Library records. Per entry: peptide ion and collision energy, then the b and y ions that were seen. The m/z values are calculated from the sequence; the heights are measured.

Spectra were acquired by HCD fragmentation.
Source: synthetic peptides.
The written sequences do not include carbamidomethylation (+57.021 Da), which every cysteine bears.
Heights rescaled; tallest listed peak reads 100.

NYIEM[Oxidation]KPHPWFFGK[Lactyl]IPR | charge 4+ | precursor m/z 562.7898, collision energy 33
136.589 6 y(2)^2+
175.119 42 y(1)
272.172 100 y(2)
278.114 26 b(2)
293.190 5 y(4)^2+
385.256 51 y(3)
391.198 13 b(3)
585.372 26 y(4)
642.393 72 y(5)
656.811 9 b(10)^2+
657.682 5 y(15)^3+
730.345 6 b(11)^2+
789.462 24 y(6)
936.530 6 y(7)
1029.482 12 b(8)
1037.516 5 b(16)^2+
1219.662 6 y(9)

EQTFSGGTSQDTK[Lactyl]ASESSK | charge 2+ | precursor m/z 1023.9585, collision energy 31
147.113 95 y(1)
234.145 4 y(2)
258.108 88 b(2)
321.177 100 y(3)
359.156 75 b(3)
450.219 42 y(4)
506.225 33 b(4)
537.251 50 y(5)
608.289 98 y(6)
620.289 42 y(11)^2+
650.278 7 b(6)
720.318 5 b(13)^2+
771.350 49 y(15)^2+
808.347 6 b(8)
1152.538 39 y(10)
1239.570 35 y(11)
1340.618 14 y(12)
1397.639 99 y(13)
1454.661 90 y(14)
1541.693 47 y(15)
1789.809 8 y(17)

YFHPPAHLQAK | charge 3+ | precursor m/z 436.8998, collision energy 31
147.113 44 y(1)
218.150 15 y(2)
298.679 10 y(5)^2+
311.139 7 b(2)
346.208 4 y(3)
357.174 1 b(6)^2+
382.724 24 y(7)^2+
425.703 5 b(7)^2+
431.251 100 y(8)^2+
448.198 26 b(3)
459.293 13 y(4)
499.780 22 y(9)^2+
573.314 4 y(10)^2+
581.793 8 b(10)^2+
596.352 16 y(5)
642.303 1 b(5)
667.389 3 y(6)
713.341 3 b(6)
764.441 26 y(7)
850.399 1 b(7)
861.494 16 y(8)

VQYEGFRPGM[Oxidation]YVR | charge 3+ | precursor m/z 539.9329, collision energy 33
175.119 71 y(1)
228.134 67 b(2)
391.198 10 b(3)
549.779 40 y(9)^2+
577.262 6 b(5)
614.301 29 y(10)^2+
695.832 100 y(11)^2+
738.360 12 y(6)
759.862 19 y(12)^2+
894.461 81 y(7)
1034.505 7 b(9)

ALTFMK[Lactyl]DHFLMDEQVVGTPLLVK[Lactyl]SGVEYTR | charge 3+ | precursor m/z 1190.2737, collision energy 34
175.119 49 y(1)
185.128 21 b(2)
439.230 27 y(3)
568.273 20 y(4)
717.404 17 y(12)^2+
724.362 24 y(6)
811.394 52 y(7)
1011.511 61 y(8)
1110.579 78 y(9)
1163.555 25 b(9)
1223.663 39 y(10)
1276.639 36 b(10)
1407.680 21 b(11)
1433.800 100 y(12)
1591.869 48 y(14)
1690.937 21 y(15)

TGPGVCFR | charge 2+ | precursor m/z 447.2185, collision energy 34
159.076 35 b(2)
175.119 100 y(1)
256.129 2 b(3)
313.151 1 b(4)

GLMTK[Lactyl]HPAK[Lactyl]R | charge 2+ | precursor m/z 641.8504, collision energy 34
171.113 18 b(2)
175.119 47 y(1)
302.153 8 b(3)
340.696 7 y(5)^2+
375.235 9 y(2)
403.201 4 b(4)
440.754 5 y(6)^2+
446.272 12 y(3)
491.277 10 y(7)^2+
543.325 100 y(4)
556.798 14 y(8)^2+
603.317 2 b(5)
680.384 55 y(5)
740.376 7 b(6)
880.500 22 y(6)
981.548 33 y(7)
1112.588 15 y(8)

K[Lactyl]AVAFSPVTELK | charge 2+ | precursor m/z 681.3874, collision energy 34
147.113 7 y(1)
260.197 11 y(2)
272.160 84 b(2)
343.708 1 y(6)^2+
371.229 100 b(3)
389.239 6 y(3)
442.266 10 b(4)
490.287 26 y(4)
589.356 2 y(5)
676.366 2 b(6)
686.408 55 y(6)
773.440 42 y(7)
872.488 1 b(8)
920.509 52 y(8)
973.535 3 b(9)
991.546 84 y(9)
1090.614 68 y(10)
1102.578 1 b(10)
1161.651 25 y(11)

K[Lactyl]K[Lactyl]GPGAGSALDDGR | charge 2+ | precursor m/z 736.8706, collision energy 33
175.119 10 y(1)
232.140 18 y(2)
347.167 12 y(3)
401.239 19 b(2)
458.261 13 b(3)
462.194 4 y(4)
508.244 8 y(11)^2+
536.755 4 y(12)^2+
575.278 4 y(5)
636.813 2 y(13)^2+
646.315 3 y(6)
683.372 3 b(6)
733.348 4 y(7)
790.369 19 y(8)
861.406 6 y(9)
918.428 9 y(10)
1015.480 32 y(11)
1072.502 100 y(12)
1241.601 1 b(12)
1272.618 9 y(13)